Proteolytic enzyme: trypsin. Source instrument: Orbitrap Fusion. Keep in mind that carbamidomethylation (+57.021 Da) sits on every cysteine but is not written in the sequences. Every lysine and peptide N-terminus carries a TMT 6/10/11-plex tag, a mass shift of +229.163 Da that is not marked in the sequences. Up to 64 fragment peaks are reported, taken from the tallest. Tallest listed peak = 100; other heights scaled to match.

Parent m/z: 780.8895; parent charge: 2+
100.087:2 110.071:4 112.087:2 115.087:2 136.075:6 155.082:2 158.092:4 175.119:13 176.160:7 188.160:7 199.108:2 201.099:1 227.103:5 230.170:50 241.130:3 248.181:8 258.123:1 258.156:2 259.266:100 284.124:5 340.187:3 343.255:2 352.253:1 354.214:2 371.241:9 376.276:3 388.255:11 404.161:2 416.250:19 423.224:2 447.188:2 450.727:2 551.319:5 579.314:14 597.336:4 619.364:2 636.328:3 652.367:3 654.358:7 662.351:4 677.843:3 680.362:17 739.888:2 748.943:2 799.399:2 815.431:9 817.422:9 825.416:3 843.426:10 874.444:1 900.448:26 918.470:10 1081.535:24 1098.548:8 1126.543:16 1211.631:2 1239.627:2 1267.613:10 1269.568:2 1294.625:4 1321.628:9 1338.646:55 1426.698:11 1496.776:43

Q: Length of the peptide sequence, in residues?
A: Its length is 10 residues.

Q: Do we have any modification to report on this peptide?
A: Yes. The peptide carries the following: oxidation on M9.

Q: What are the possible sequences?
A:
  WYTYGPELM[Oxidation]R	0.99

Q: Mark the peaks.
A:
112.09: imm R-NH3
136.08: imm Y
158.09: y1-NH3
175.12: y1
230.17: tag ion
258.16: y2-CH4SO
284.12: int GPE
340.19: int PEL
371.24: y3-CH4SO
388.26: a1
416.25: b1
447.19: int YGPE
551.32: a2
579.31: b2
597.34: y5-CH4SO
652.37: a3
654.36: y6-CH4SO
662.35: b3-H2O
680.36: b3
815.43: a4
817.42: y7-CH4SO
825.42: b4-H2O
843.43: b4
900.45: b5
918.47: y8-CH4SO
1081.54: y9-CH4SO
1098.55: a7
1126.54: b7
1211.63: a8
1239.63: b8

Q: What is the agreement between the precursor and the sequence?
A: Against the calculated m/z of 780.8895, the error is -0.1 ppm.

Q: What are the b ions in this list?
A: b1, b2, b3, b4, b5, b7 and b8.